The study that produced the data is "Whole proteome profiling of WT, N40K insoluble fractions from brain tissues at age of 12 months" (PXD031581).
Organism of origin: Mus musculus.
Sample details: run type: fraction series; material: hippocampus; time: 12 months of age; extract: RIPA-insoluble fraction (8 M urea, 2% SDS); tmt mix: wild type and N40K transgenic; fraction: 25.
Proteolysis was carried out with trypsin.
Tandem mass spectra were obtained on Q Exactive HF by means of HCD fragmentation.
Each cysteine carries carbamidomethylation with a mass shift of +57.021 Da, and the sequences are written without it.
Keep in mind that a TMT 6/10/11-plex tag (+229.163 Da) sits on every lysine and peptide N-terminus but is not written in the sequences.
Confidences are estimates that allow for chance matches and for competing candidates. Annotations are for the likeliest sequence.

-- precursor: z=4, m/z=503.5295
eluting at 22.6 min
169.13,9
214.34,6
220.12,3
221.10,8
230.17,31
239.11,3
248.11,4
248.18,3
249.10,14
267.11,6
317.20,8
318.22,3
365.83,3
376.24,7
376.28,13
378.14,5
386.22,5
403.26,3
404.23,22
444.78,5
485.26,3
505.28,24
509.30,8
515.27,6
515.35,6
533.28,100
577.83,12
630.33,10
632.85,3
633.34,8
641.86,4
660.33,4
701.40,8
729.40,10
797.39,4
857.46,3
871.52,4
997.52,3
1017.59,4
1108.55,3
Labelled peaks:
376.28	y1
444.78	y5(2+)
1017.59	y6
509.30	y6(2+)
577.83	y7(2+)
641.86	y8(2+)
317.20	b1
404.23	b2
533.28	b3
630.33	b4
729.40	b5
857.46	b6
515.35	y2-NH3
871.52	y5-NH3
632.85	y8-H2O(2+)
633.34	y8-NH3(2+)
386.22	b2-H2O
515.27	b3-H2O
376.24	a2
505.28	a3
701.40	a5
239.11	int HE-CO
249.10	int HE-H2O
267.11	int HE
230.17	tag ion
Peptide call: SSEPVQHEENIRK (99%)
Theoretical neutral mass: 2010.0900 Da | Matched intensity: 84% | Bonds covered: 9 of 12 | From protein: Tight junction protein 2 (Tjp2, Q9Z0U1) | Species: Mus musculus | Neutral mass: 2010.089 Da